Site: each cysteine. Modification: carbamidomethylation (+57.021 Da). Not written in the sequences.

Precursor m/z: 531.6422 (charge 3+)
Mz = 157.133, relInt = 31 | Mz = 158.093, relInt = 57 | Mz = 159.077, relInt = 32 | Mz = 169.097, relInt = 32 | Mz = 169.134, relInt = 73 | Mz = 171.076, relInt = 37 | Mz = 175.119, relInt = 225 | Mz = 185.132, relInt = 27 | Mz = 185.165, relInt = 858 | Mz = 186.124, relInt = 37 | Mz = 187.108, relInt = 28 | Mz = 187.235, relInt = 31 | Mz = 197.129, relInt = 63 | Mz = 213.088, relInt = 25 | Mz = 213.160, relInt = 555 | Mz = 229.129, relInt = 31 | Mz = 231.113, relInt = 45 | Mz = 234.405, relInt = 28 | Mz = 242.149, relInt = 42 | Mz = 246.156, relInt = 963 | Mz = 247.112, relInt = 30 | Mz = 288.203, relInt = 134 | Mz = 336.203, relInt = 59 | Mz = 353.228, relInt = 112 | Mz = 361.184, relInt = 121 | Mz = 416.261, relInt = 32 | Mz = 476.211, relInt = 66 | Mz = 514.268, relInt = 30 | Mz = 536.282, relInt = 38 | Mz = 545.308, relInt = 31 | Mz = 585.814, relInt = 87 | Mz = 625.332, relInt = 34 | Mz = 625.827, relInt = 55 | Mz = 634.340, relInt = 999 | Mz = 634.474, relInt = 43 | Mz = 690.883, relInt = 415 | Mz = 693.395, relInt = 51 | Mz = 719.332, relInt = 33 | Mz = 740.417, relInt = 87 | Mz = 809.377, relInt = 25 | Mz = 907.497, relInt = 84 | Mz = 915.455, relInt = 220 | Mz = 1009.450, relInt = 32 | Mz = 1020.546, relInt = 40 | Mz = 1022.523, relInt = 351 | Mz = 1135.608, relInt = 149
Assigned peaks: 634.340 [y(12)^2], 246.156 [y(2)], 185.165 [a(2)], 213.160 [b(2)], 690.883 [y(13)^2], 175.119 [y(1)], 915.455 [y(9)], 361.184 [y(3)], 353.228 [int. PVR], 740.417 [y(14)^2], 585.814 [y(11)^2], 169.134 [int. PV-CO], 476.211 [y(4)], 197.129 [int. PV], 158.093 [y(1)-NH3], 625.827 [y(12)-NH3^2], 536.282 [y(10)^2], 625.332 [y(12)-H2O^2], 719.332 [y(7)], 169.097 [int. VS-H2O], 229.129 [y(2)-NH3], 187.108 [int. VS]
Call: LVIPVRPVSGVDDAR, high, 99%
Modified residues: none
Formula: C70H121N21O21
Intensity explained: 78%
Protein match: CDP-diacylglycerol pyrophosphatase (Rmet_5614, Q1LBK3)
Organism: Cupriavidus metallidurans
Observed mass: 1591.905 Da
Cleavage: one end was not made by the enzyme

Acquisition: Material from Cupriavidus metallidurans CH34 was analysed. The protease here was trypsin. Acquisition: HCD on Orbitrap Exploris 480.